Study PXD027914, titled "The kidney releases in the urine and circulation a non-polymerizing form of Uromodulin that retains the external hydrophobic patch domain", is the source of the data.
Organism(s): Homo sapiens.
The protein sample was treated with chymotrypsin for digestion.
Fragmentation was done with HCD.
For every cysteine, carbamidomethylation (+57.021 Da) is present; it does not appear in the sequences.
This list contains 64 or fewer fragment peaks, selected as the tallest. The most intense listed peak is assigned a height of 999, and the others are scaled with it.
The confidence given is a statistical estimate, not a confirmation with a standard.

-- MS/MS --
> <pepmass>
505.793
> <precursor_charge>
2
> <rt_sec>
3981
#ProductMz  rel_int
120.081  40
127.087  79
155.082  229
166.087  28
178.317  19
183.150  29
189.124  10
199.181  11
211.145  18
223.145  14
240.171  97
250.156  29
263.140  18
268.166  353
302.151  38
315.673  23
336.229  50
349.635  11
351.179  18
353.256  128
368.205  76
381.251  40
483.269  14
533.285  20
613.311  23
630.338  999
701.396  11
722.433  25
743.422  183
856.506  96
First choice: GPLLPNRPF (prob. 99%)
Elemental formula: C48H75N13O11
Matched intensity: 92%
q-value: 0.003
Protein match: Hyaluronidase-1 (HYAL1, Q12794)
Position in protein: 24-32
Neutral mass: 1009.571 Da
Cleavage: one end was not made by the enzyme
Order not fixed by the main ion series: G1-P2, N6-R7
Annotation: 166.087: y_1, 263.140: y_2, 533.285: y_4, 630.338: y_5, 315.673: y_5 2+, 743.422: y_6, 856.506: y_7, 155.082: b_2, 268.166: b_3, 381.251: b_4, 613.311: y_5-NH3, 250.156: b_3-H2O, 127.087: a_2, 240.171: a_3, 353.256: a_4, 183.150: PL-CO internal, 211.145: PL internal, 368.205: PNR internal, 120.081: imm. F